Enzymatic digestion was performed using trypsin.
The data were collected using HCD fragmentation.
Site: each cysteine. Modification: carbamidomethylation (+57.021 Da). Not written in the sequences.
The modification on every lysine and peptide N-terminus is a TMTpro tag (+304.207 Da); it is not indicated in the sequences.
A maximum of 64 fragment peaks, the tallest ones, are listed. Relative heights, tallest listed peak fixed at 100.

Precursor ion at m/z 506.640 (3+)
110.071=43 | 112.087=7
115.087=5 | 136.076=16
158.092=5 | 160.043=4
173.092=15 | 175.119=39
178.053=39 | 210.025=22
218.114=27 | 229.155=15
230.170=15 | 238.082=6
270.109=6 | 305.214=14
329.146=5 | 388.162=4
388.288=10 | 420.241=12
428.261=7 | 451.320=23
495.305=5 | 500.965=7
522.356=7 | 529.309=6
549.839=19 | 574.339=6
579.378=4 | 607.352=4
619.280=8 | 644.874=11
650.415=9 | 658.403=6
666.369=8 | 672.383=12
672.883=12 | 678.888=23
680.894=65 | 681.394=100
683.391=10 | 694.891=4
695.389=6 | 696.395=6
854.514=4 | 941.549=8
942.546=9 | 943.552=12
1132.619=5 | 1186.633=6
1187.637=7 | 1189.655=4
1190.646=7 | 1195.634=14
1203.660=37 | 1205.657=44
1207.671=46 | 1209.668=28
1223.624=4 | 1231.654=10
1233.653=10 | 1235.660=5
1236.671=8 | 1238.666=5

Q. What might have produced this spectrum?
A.
1. DKHTGPVR (prob. 0.99)

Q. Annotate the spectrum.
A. 110.071 -> imm. H; 175.119 -> y1; 549.839 -> y7(2+); 305.214 -> cleaved tag; 420.241 -> b1; 666.369 -> y6; 428.261 -> y4; 500.965 -> p-NH3(3+); 112.087 -> imm. R-NH3; 574.339 -> b5(2+); 529.309 -> y5; 158.092 -> y1-NH3; 495.305 -> b3(2+)

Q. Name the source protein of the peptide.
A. Protein transport protein Sec31A (Sec31a, Q3UPL0, Mus musculus), residues 119 to 126.

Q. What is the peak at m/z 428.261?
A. Ion y4 is the peak at m/z 428.261: the last 4 residues (GPVR), charge 1+.